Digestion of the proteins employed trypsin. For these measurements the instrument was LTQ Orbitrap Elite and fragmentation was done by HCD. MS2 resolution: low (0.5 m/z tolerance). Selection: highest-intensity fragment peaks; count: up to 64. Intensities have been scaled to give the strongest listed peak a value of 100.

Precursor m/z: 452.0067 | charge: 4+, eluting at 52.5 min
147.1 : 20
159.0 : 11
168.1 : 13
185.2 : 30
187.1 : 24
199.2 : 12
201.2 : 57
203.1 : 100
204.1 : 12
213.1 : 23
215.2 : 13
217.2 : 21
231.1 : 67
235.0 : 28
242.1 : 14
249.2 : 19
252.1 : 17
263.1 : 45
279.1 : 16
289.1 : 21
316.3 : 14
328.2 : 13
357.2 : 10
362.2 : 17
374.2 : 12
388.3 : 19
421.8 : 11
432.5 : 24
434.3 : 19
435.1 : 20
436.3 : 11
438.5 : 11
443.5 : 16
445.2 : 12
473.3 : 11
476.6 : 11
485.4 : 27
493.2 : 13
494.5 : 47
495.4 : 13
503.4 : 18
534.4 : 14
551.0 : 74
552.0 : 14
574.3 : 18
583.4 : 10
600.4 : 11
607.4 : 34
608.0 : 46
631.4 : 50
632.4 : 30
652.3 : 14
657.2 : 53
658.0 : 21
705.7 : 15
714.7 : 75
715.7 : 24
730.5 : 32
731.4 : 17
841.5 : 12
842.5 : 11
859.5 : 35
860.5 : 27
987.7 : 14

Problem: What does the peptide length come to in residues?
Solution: 16 residues long.

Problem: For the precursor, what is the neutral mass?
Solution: M = (m/z − 1.00728) × 4 = 1803.998 Da.

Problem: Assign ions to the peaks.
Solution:
147.1 → y1 +K
388.3 → y3 +KI
503.4 → y4 +D
631.4 → y6 +GA
730.5 → y7 +V
859.5 → y8 +E
987.7 → y9 +K
494.5 → y9^2+
551.0 → y10^2+ +L
607.4 → y11^2+ +I
657.2 → y12^2+ +V
714.7 → y13^2+ +D
231.1 → b2 +TE
493.2 → b4 +FD
242.1 → y2-18
213.1 → b2-18
203.1 → a2
485.4 → y4-18 or y9-18^2+
574.3 → y5 or b5-18
731.4 → y7 iso1

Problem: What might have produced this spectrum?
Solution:
  TEFDVILKEVGADKIK - confident, 99%

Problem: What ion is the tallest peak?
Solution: Identity of m/z 203.1: a2 - the first 2 residues (TE), charge 1+, minus CO.